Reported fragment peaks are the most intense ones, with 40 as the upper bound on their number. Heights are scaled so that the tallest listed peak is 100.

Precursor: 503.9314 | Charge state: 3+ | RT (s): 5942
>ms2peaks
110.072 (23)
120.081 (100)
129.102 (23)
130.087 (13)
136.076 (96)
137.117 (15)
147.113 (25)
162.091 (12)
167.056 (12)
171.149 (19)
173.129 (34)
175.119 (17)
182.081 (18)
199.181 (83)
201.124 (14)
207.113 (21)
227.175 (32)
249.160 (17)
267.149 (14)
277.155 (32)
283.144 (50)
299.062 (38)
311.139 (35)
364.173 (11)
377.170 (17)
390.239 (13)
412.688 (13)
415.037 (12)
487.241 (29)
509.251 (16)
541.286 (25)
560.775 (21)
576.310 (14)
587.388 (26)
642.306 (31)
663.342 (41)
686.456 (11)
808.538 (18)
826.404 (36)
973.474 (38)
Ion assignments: y1 +R = 175.119, y5 = 576.310, y6 +S = 663.342, y7 +Y = 826.404, y8 +F = 973.474, y8²⁺ = 487.241, y9²⁺ +F = 560.775, y10²⁺ +Y = 642.306, b2 +LL = 227.175, b3 +Y = 390.239, a2 = 199.181, int. LY-CO = 249.160, int. LY = 277.155, int. YF-CO = 283.144, int. YF = 311.139, imm. F = 120.081, imm. Y = 136.076
Peptide: LLYFFYSSGEKR
How sure: almost certain
PTMs: none
Calculated mass: 1508.7664 Da
Error: +4.0 ppm
Explained intensity: 62%
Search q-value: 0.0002

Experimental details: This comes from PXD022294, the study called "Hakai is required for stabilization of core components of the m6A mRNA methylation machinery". Organism of origin: Drosophila melanogaster. The sample: strain: S2R+; material: cells; silac mix: Hakai knockdown (heavy) vs lacZ control knockdown (light), forward. The digest was prepared with trypsin. Spectra were acquired by HCD fragmentation; the instrument was Q Exactive Plus.